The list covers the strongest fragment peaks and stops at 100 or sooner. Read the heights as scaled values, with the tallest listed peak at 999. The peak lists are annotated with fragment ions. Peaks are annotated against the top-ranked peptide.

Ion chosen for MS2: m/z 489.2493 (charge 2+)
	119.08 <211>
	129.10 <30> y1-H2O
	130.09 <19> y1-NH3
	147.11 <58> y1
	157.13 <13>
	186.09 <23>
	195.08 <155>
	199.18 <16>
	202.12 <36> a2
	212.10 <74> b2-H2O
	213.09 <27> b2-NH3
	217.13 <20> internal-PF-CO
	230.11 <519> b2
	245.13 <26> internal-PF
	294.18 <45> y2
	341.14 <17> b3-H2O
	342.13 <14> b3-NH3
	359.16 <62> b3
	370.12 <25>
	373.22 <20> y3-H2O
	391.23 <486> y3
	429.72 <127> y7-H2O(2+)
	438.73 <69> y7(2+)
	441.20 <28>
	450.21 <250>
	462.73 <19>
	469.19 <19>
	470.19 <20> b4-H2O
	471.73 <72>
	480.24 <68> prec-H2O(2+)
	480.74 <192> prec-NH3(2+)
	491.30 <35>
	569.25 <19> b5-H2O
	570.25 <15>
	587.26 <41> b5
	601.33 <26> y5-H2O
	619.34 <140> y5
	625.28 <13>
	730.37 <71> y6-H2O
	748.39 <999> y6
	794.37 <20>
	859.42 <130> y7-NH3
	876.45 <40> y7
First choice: TQEEVPFK [near certain]
Mods: none
Elemental formula: C44H68N10O15
Calculated mass: 976.4866 Da
From protein: Protocadherin gamma-B1 (PCDHGB1, Q9Y5G3)
Order not shown by the fragments: E4-V5

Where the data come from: The sample derives from Homo sapiens. Fragmentation method: HCD.